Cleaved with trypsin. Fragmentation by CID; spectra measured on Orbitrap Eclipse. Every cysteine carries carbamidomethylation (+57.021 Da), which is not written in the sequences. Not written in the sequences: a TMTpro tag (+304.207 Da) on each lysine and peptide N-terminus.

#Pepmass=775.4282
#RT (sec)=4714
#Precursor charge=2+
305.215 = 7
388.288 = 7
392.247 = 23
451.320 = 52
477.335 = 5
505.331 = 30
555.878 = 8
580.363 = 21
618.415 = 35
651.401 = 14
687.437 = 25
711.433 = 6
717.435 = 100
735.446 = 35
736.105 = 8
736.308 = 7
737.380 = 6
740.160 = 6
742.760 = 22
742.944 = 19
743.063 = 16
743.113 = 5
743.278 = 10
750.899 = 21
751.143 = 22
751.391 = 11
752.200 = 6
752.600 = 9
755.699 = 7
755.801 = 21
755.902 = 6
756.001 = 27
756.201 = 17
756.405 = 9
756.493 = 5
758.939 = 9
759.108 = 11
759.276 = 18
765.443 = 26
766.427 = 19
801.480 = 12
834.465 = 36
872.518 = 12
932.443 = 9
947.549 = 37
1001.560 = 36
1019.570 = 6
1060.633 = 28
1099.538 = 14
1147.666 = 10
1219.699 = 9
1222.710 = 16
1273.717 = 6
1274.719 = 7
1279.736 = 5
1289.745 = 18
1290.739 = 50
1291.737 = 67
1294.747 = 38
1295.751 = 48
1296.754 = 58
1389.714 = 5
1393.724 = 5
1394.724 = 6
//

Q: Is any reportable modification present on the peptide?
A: Yes, it bears phosphorylation on S4.

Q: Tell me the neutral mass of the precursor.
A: From (m/z − 1.00728) × 2 we get 1548.842 Da.

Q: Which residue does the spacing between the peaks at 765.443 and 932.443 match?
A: The difference is 167.000, which corresponds to serine (S) with phosphorylation, residue mass 166.998.

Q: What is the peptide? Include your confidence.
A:
  SLLS[Phospho]NAEK, secure, 99%

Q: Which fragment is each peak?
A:
m/z 451.320: y1+
m/z 947.549: y6-H3PO4+
m/z 1001.560: b7-H3PO4+
m/z 834.465: y5-H3PO4+
m/z 618.415: b3+
m/z 505.331: b2+
m/z 1060.633: y7-H3PO4+
m/z 765.443: y4+
m/z 687.437: b4-H3PO4+
m/z 392.247: b1+
m/z 580.363: y2+
m/z 766.427: precursor-H2O++
m/z 1099.538: b7+
m/z 651.401: y3+
m/z 801.480: b5-H3PO4+
m/z 872.518: b6-H3PO4+
m/z 932.443: y5+
m/z 305.215: whole tag
m/z 477.335: a2+

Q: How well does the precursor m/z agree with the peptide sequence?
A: Error in ppm: +0.6 (calculated m/z 775.4278).

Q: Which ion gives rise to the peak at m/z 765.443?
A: m/z 765.443 is due to y4+, that is, the last 4 residues (NAEK), charge 1+.